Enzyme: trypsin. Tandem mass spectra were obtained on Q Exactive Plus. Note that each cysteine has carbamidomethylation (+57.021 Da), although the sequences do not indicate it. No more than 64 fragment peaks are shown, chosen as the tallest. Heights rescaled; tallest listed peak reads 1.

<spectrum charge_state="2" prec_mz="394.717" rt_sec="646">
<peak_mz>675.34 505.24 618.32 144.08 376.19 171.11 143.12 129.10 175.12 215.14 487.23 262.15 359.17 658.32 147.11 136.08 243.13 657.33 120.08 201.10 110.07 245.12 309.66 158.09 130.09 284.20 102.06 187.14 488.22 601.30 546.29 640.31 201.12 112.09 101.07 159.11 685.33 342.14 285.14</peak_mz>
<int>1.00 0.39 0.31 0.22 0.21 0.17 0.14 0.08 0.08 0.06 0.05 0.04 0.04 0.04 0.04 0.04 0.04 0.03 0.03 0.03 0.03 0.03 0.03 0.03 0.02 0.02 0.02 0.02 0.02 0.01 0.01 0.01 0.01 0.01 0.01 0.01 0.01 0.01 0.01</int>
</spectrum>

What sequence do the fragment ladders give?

A neutral mass of 787.419 Da follows from the precursor at m/z 394.717 with charge 2+.

y fragments, read from the C-terminus, starting with one water and one proton (19.018):
y1 175.12: +156.10 = R
y2 262.15: +87.03 = S
y3 376.19: +114.04 = N
y4 505.24: +129.05 = E
y5 618.32: +113.08 = L/I
y6 675.34: +57.02 = G
Between the last y ion and the whole peptide (MH+): 113.09 = L/I

The b series goes from the N-terminus, and its starting value is a proton (1.007):
b2 171.11: +170.10 = a gap (could be A + V, or G + L/I, in either order)
b3 284.20: +113.09 = L/I

This spectrum was matched to LGLENSR, which has a computed mass of 787.419 Da. Note that the steps do not separate L from I.

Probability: 99%
Interpreted peaks:
m/z 102.06: imm E
m/z 112.09: imm R-NH3
m/z 143.12: a2
m/z 158.09: y1-NH3
m/z 171.11: b2
m/z 175.12: y1
m/z 215.14: internal LE-CO
m/z 243.13: internal LE
m/z 245.12: y2-NH3
m/z 262.15: y2
m/z 284.20: b3
m/z 309.66: y5++
m/z 359.17: y3-NH3
m/z 376.19: y3
m/z 487.23: y4-H2O
m/z 505.24: y4
m/z 601.30: y5-NH3
m/z 618.32: y5
m/z 657.33: y6-H2O
m/z 658.32: y6-NH3
m/z 675.34: y6